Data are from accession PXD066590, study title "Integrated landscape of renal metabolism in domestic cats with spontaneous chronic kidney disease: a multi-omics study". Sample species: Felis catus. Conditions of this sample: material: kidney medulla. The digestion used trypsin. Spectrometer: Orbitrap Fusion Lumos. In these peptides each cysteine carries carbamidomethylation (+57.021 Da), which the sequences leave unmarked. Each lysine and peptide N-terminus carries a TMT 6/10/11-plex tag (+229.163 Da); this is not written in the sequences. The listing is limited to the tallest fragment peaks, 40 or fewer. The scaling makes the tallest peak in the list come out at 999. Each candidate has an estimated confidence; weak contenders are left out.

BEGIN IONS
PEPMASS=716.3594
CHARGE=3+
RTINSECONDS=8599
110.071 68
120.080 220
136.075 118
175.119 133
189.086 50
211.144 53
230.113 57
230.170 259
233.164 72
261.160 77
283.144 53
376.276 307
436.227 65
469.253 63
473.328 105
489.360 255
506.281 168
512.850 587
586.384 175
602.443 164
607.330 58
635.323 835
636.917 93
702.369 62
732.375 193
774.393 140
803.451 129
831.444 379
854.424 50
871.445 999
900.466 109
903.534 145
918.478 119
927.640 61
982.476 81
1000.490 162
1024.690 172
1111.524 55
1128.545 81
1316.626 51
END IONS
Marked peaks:
y1: 175.119
y3: 469.253
y6: 774.393
y7: 871.445
y7++: 436.227
y8: 1000.490
y9: 1128.545
y11: 1316.626
b2: 506.281
b3: 635.323
b4: 732.375
b5: 831.444
b6: 918.478
y7-NH3: 854.424
y8-H2O: 982.476
y9-NH3: 1111.524
b6-H2O: 900.466
a3: 607.330
a5: 803.451
internal ST: 189.086
internal TQ: 230.113
imm. F: 120.080
whole tag: 230.170
Proposed peptides:
1) FEEPVSTQEPGTFFFR: confident, 99%
PTMs: only the fixed ones; Chemical formula: C98[13C]4H144N21[15N]O29; Calculated mass: 2146.0574 Da; Mass error: -0.5 ppm; Matched intensity: 63%; Bond coverage: 11 of 15; Taxon: Felis catus